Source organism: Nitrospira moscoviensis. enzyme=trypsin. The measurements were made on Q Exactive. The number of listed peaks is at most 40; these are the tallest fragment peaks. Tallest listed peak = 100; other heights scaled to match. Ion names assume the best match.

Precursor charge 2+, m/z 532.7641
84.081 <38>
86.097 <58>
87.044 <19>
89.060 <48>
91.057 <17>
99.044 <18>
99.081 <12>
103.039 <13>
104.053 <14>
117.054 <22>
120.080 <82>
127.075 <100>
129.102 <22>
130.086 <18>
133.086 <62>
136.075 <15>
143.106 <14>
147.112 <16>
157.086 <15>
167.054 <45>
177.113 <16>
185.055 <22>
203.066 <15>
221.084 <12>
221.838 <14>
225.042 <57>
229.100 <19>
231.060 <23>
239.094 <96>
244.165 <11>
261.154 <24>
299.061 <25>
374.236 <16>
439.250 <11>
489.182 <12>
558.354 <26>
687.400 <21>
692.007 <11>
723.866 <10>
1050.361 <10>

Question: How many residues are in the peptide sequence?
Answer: A total of 10 residues.

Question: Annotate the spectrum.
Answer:
imm(F) 120.080
imm(L/I) 86.097
imm(K-17) 84.081
y6 558.354
y3 261.154
b2 231.060
y1-18 129.102
y7 687.400
y1-17 130.086
y1 147.112
y4 374.236
a2 203.066
y5^2+ 244.165

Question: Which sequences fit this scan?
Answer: DDFEALLGGK, probability 99%

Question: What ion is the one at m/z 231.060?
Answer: m/z 231.060 is due to b2, that is, the first 2 residues (DD), charge 1+.

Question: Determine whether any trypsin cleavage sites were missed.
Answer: None present.

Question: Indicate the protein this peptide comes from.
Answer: phenylalanine--tRNA ligase (pheT, A0A0K2G731), residues 9 to 18.

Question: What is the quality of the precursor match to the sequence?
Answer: Using the theoretical m/z of 532.7666, one obtains an error of -4.6 ppm.